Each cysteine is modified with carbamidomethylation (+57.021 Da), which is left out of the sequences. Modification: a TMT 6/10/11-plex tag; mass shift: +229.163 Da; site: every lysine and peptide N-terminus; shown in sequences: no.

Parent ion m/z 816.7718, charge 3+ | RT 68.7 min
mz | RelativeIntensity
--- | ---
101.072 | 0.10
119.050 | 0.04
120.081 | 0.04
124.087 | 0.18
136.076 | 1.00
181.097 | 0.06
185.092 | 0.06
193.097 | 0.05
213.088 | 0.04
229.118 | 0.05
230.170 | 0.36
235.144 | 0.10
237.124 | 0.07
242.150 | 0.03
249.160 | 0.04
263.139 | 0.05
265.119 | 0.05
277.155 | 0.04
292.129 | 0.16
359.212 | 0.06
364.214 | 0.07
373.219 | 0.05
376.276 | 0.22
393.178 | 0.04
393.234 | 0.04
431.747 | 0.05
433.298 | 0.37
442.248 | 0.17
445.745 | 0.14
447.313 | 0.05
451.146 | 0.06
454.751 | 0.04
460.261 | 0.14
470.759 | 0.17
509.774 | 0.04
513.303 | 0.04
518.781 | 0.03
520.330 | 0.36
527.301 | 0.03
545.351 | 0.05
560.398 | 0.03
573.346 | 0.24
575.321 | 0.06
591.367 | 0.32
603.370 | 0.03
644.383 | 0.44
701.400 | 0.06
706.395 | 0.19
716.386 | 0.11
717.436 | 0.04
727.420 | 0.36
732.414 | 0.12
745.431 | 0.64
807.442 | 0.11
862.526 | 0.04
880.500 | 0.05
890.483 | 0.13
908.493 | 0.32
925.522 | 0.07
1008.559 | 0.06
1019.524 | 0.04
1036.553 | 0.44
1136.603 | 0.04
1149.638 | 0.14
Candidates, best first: {"ETIATYQLYVETTDASGK": "firm"}
Monoisotopic mass: 2447.2837 Da
Precursor mass error: +4.0 ppm
Explained intensity: 82%
Bonds covered: 16 of 17
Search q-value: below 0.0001
Precursor neutral mass: 2447.294 Da
Order not fixed by the main ion series: V10-E11
Assigned peaks: 136.076 = Y immonium, 745.431 = b5+, 1036.553 = b7+, 644.383 = b4+, 433.298 = y2+, 520.330 = y3+, 727.420 = b5-H2O+, 230.170 = tag ion, 908.493 = b6+, 591.367 = y4+, 573.346 = b3+, 376.276 = y1+, 706.395 = y5+, 442.248 = b2-H2O+, 292.129 = internal YQ, 445.745 = y7-H2O++, 460.261 = b2+, 1149.638 = b8+, 890.483 = b6-H2O+, 807.442 = y6+, 235.144 = internal YV-CO, 101.072 = Q immonium, 237.124 = internal TY-CO, 359.212 = b1+, 1008.559 = a7+, 545.351 = a3+, 229.118 = internal VE, 265.119 = internal TY, 880.500 = a6+, 263.139 = internal YV, 249.160 = internal LY-CO, 454.751 = y7++, 393.178 = internal TYQ, 1019.524 = b7-NH3+, 1136.603 = y9+, 277.155 = internal LY, 717.436 = a5+, 242.150 = internal QL

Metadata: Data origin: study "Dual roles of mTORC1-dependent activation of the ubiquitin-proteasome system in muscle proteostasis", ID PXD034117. Sample organism: Mus musculus. Recorded for this sample: material: skeletal muscle. Cleavage enzyme: trypsin. Tandem mass spectra were obtained on Q Exactive HF.